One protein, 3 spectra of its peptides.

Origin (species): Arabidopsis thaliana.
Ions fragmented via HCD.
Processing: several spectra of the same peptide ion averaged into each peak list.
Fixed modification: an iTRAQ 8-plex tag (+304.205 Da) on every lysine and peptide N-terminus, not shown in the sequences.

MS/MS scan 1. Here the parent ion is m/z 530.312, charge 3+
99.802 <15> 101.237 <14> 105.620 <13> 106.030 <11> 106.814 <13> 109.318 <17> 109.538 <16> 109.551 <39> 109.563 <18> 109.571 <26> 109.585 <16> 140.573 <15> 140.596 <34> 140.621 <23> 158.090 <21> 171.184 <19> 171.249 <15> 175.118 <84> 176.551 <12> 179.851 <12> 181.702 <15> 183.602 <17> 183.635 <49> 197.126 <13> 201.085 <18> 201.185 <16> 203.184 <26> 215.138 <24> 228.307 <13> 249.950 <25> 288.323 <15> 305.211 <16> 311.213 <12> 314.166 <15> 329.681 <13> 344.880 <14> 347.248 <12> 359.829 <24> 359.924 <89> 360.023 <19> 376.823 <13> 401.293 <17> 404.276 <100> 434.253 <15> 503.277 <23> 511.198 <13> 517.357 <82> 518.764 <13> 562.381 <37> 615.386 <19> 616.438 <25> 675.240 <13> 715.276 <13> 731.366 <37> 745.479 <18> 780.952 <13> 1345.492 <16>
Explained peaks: {"175.118": "y1 +R", "731.366": "y6", "404.276": "b1 +V", "517.357": "b2 +L", "616.438": "b3 +V", "745.479": "b4 +E", "158.090": "y1-NH3", "201.085": "y3-NH3^2+", "314.166": "internal ELA", "305.211": "whole tag"}
Top candidate: VLVELAELQDR
Estimated probability: 0.99

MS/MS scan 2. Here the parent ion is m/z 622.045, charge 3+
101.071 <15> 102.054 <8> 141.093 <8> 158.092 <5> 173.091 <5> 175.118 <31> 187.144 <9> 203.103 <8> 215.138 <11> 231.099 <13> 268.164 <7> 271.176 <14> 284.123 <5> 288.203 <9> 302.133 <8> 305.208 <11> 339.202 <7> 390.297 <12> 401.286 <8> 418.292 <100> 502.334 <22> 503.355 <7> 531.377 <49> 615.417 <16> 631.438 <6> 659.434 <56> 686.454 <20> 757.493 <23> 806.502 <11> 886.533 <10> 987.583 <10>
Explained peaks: {"175.118": "y1 +R", "288.203": "y2 +L", "401.286": "y3 +I", "502.334": "y4 +T", "615.417": "y5 +I", "686.454": "y6 +A", "757.493": "y7 +A", "886.533": "y8 +E", "987.583": "y9 +T", "418.292": "b1 +I", "531.377": "b2 +I", "659.434": "b3 +Q", "806.502": "b4 +F", "158.092": "y1-NH3", "271.176": "y2-NH3", "390.297": "a1", "631.438": "a3", "173.091": "internal AT", "187.144": "internal IT-CO", "203.103": "internal TE-CO", "215.138": "internal IT", "231.099": "internal TE", "284.123": "internal ATE-H2O", "302.133": "internal ATE", "101.071": "immonium Q", "102.054": "immonium E", "305.208": "whole tag"}
Top candidate: IIQFATEAAITILR
Estimated probability: 0.99

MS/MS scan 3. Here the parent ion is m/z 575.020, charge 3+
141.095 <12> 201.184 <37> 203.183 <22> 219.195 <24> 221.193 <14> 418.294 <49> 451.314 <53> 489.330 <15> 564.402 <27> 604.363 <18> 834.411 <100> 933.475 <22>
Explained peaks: {"451.314": "y1 +K", "564.402": "y2 +I", "418.294": "b1 +I", "489.330": "b2 +A", "604.363": "b3 +D", "834.411": "b5 +DD", "933.475": "b6 +V"}
Top candidate: IADDDVILIK
Estimated probability: 0.99

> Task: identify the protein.
T-complex protein 1 subunit alpha (CCT1, P28769).

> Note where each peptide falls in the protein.
VLVELAELQDR (77-87), IADDDVILIK (359-368), IIQFATEAAITILR (516-529).

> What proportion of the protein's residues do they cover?
6% of the protein: 35 of 545 residues.